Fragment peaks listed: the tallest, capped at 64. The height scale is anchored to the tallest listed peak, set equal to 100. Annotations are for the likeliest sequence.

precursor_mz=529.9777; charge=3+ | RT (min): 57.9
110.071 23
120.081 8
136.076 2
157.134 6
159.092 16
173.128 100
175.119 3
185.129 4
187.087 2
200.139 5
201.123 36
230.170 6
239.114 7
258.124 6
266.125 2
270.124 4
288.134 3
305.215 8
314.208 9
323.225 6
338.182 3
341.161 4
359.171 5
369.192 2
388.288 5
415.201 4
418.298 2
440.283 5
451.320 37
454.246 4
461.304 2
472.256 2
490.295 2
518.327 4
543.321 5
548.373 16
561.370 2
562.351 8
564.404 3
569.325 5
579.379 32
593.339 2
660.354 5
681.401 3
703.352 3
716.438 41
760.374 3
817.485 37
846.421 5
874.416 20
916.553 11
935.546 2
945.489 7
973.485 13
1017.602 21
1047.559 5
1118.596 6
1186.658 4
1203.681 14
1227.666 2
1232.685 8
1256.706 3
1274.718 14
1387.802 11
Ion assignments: 110.07 imm. H; 157.13 int(LA-CO); 159.09 imm. W; 173.13 a2; 185.13 int(LA); 201.12 b2; 239.11 int(TH); 258.12 int(AW); 266.13 int(HQ); 270.12 int(WT-H2O); 288.13 int(WT); 305.22 intact tag; 314.21 b3; 338.18 int(VTH); 341.16 int(AWT-H2O); 359.17 int(AWT); 451.32 y1; 472.26 int(LAWT); 561.37 y2-H2O; 562.35 y2-NH3; 579.38 y2; 593.34 y7-H2O^2; 716.44 y3; 817.49 y4; 916.55 y5; 1017.60 y6; 1186.66 y7-NH3; 1203.68 y7; 1256.71 y8-H2O; 1274.72 y8; 1387.80 y9
Best hit: SILAWTVTHQK(+304.21)
Probability correct: 0.99
Mods: a TMTpro tag on K11
Elemental formula: C67[13C]7H119N17[15N]2O19
Backbone bonds with an ion: 9 of 10
Protein: Alpha-galactosidase (Gla, A0ABK0LNX9)
Location: 243-253
Measured neutral mass: 1586.911 Da
Stretches of unproven order: S1-I2

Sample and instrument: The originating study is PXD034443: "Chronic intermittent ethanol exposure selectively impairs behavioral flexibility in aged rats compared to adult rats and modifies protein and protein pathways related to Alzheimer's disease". The sample was taken from Rattus norvegicus. Experimental condition: material: hippocampus; time: young adult (8 weeks old at start); tmt mix: ethanol gavage and water gavage rats; fraction: 12. Protein cleavage by trypsin. Instrument used: Q Exactive HF.